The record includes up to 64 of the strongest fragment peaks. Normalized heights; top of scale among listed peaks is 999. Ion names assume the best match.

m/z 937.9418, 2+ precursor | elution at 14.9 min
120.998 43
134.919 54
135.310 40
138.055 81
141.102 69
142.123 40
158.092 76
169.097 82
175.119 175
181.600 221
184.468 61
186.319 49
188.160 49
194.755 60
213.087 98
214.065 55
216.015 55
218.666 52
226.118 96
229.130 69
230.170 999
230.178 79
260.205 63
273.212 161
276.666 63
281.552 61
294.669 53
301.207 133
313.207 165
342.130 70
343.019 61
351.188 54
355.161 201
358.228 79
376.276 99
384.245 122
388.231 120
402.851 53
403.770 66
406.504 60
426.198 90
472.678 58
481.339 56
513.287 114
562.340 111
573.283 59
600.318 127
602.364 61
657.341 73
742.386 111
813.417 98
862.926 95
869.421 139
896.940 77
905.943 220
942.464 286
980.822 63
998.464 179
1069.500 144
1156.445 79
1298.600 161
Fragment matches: y1 +R 175.12 | y4 +AAA 388.23 | y8 742.39 | y9 +A 813.42 | y10 +E 942.46 | y14 1298.60 | y1-NH3 158.09 | y2-NH3 229.13 | b2-CH4SO 384.25 | b3-CH4SO 513.29 | b4-CH4SO 600.32 | b5-CH4SO 657.34 | b7-CH4SO 869.42 | b8-CH4SO 998.46 | b9-CH4SO 1069.50 | precursor-CH4SO++ 905.94 | whole tag 230.17
Suggested sequence: (tmt)-M(ox)AESGPDEAPAGEAAAR (0.90)
Formula: C73[13C]4H124N21[15N]O30S | Backbone bonds with an ion: 6 of 16 | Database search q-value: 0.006 | From protein: Oxidation resistance protein 1 (Oxr1, Q4V8B0) | Organism: Rattus norvegicus

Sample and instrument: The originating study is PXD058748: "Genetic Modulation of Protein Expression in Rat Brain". The sample under study is from Rattus norvegicus. Sample conditions: material: whole brain. Cleaved with trypsin. Acquisition details: instrument Orbitrap Fusion, fragmentation HCD.